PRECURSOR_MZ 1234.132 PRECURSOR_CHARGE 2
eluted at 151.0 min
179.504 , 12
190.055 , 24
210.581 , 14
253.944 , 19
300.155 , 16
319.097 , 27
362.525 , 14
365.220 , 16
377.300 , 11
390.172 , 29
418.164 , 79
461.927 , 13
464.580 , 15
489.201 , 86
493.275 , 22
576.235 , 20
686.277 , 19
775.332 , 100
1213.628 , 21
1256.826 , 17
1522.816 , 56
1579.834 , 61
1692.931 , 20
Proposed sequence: [Acetyl]-M[Oxidation]EVASQALGPLVTELYDVQAFK, confident, 99%
Modifications: acetylation on the N-terminus and oxidation on M1; Elemental formula: C111H175N25O36S; Theoretical neutral mass: 2466.2352 Da; Bonds covered: 11 of 21; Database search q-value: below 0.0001; Organism: Mus musculus
Peak assignments:
- 190.055: b(1)
- 300.155: internal EVA
- 319.097: b(2)
- 365.220: y(3)
- 390.172: a(3)
- 418.164: b(3)
- 489.201: b(4)
- 493.275: y(4)
- 576.235: b(5)
- 686.277: b(6)-H2O
- 775.332: b(7)
- 1213.628: y(10)
- 1522.816: y(13)
- 1579.834: y(14)
- 1692.931: y(15)

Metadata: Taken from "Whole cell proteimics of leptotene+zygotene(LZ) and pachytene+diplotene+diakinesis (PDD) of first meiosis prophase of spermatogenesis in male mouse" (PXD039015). The material is from Mus musculus. The protease here was trypsin. Instrument: Q Exactive Plus; fragmentation: HCD.